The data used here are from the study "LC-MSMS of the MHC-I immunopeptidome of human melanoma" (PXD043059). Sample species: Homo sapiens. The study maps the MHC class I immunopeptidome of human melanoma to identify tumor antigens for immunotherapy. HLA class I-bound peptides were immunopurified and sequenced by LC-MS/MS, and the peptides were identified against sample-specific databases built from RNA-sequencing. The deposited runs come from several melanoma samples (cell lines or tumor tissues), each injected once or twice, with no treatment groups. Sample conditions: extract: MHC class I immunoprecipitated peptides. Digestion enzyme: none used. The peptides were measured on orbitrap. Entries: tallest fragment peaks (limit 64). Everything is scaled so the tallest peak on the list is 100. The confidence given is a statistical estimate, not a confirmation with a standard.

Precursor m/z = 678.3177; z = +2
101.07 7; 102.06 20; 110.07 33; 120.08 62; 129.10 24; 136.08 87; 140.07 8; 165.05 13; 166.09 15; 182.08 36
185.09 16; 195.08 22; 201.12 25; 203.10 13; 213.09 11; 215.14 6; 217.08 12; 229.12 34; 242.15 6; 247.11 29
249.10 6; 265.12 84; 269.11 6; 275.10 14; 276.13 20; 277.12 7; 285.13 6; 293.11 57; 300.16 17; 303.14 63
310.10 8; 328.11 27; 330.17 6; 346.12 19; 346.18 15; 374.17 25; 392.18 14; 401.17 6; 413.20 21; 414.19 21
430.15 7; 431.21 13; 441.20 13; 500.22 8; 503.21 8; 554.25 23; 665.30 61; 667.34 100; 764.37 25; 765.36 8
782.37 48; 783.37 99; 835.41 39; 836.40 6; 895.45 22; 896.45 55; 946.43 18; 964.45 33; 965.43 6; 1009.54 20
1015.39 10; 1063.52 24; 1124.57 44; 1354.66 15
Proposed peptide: EYVEAVSFQHF
Match confidence: 99%
Competing matches: nothing close
Modified residues: none
Calculated monoisotopic mass: 1354.6194 Da
Precursor error: +1.1 ppm
Intensity explained: 50%
Bonds covered: 8 of 10
Protein match: Translin-associated protein X (TSNAX, Q99598)
Species: Homo sapiens
Ion assignments:
- Imm-Q, 101.07
- a1, 102.06
- Imm-H, 110.07
- Imm-F, 120.08
- Imm-Y, 136.08
- y1, 166.09
- int VE-CO, 201.12
- int VE, 229.12
- a2, 265.12
- b2-H2O, 275.10
- int FQ, 276.13
- y2-H2O, 285.13
- b2, 293.11
- int VEA, 300.16
- y2, 303.14
- b3-H2O, 374.17
- b3, 392.18
- y3, 431.21
- int SFQH, 500.22
- b4-H2O, 503.21
- y5, 665.30
- y6, 764.37
- y7, 835.41
- y8-H2O, 946.43
- y8, 964.45
- y9, 1063.52